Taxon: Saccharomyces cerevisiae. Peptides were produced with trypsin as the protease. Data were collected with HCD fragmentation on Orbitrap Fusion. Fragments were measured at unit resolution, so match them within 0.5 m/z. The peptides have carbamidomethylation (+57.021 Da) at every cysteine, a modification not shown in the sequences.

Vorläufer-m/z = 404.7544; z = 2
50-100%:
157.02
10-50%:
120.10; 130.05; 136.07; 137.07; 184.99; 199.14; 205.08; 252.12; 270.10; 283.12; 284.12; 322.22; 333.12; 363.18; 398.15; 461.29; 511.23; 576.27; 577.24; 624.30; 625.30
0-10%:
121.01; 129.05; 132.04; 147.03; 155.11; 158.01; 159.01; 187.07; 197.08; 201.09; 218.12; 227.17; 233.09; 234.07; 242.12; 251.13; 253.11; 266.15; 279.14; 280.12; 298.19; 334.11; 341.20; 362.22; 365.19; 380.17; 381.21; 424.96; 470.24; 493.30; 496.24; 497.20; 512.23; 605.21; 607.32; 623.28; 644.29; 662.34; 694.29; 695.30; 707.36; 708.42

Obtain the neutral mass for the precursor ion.
Neutral mass: 807.494 Da; formula: (m/z − 1.00728) × 2.

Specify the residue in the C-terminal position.
Residue: lysine (K).

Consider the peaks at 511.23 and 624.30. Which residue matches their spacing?
That is a gap of 113.07, so it matches leucine or isoleucine (L/I) (residue mass 113.08).

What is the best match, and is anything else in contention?
AILQLDK[+8.0142]
Confidence: good

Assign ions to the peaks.
155.11 = y1 | 270.10 = y2 | 511.23 = y4 | 624.30 = y5 | 184.99 = b2 | 298.19 = b3 | 252.12 = y2-H2O | 365.19 = y3-H2O | 607.32 = y5-NH3 | 280.12 = b3-H2O | 157.02 = a2 | 512.23 = y4 isotope | 625.30 = y5 isotope

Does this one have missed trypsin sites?
No, none.